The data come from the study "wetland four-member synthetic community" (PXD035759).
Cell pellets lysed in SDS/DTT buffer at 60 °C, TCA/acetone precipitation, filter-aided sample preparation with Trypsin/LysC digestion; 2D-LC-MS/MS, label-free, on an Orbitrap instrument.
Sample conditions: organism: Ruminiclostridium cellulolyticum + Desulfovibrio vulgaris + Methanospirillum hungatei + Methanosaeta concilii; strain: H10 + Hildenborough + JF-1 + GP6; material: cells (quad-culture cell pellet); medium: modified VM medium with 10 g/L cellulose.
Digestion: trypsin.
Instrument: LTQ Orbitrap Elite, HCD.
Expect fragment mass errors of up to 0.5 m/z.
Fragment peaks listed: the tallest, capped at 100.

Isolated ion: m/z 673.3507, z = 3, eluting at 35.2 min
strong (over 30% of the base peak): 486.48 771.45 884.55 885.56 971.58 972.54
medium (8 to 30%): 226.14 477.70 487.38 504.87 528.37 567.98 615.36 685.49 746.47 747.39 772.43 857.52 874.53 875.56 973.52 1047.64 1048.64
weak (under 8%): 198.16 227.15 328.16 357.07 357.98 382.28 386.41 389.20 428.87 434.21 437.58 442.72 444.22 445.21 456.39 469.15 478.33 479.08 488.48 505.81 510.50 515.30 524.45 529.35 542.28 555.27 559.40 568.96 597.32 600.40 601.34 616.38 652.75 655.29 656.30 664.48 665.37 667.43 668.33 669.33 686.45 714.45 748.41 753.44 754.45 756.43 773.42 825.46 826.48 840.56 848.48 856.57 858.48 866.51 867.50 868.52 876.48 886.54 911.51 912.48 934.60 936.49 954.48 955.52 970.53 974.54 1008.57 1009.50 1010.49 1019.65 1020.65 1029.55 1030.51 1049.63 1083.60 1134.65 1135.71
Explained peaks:
  528.37 y5
  615.36 y6
  746.47 y7
  874.53 y8
  971.58 y9
  486.48 y9++
  1134.65 y10
  567.98 y10++
  601.34 b6
  714.45 b7
  771.45 b8
  884.55 b9
  1047.64 b10
  857.52 y8-NH3
  753.44 b8-H2O
  616.38 y6 M+1
  747.39 y7 M+1
  772.43 b8 M+1
  858.48 y8-NH3 M+1
  885.56 b9 M+1
  972.54 y9 M+1
  1048.64 b10 M+1
Matches:
* KAQGSELGIYPQMSPNGIK [0.99]
Mods: none; Theoretical neutral mass: 2017.0303 Da; Error: +0.0 ppm; Share of listed intensity explained: 61%; Precursor neutral mass: 2017.030 Da